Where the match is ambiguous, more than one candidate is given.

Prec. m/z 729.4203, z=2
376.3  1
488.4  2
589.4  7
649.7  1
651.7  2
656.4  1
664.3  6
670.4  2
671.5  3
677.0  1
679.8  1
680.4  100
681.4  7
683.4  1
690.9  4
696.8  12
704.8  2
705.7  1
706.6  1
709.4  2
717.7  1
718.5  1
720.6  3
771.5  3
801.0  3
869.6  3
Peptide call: (tmt)-K(tmt)S(ph)DGGVK(tmt) (very strong)
Modified residues: a TMT 6/10/11-plex tag on the N-terminus, a TMT 6/10/11-plex tag on K1, phosphorylation on S2 and a TMT 6/10/11-plex tag on K7 | Calculated monoisotopic mass: 1456.8259 Da | Matched intensity: 68% | Protein match: Calcium/calmodulin-dependent protein kinase type II subunit gamma (Camk2g, Q923T9) | Taxon: Mus musculus | Stretches of unproven order: K1-D3, G4-K7
Fragment matches:
589.4	y4
869.6	b3
656.4	b2-H3PO4
771.5	b3-H3PO4
680.4	precursor-H3PO4++
720.6	precursor-H2O++

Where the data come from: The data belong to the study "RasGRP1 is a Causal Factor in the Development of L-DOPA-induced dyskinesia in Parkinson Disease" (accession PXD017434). The sample comes from Mus musculus. Striatum lysed in RIPA, acetone precipitated, reduced/alkylated, trypsin digested, TMT labelled and pooled; phosphopeptides enriched with Fe-NTA; nanoLC on PepMap C18 (240 min gradient), Orbitrap Fusion SPS-MS3. The digestion used trypsin. Mass spectrometer Orbitrap Fusion, fragmentation CID. MS2 resolution: low (0.5 m/z tolerance).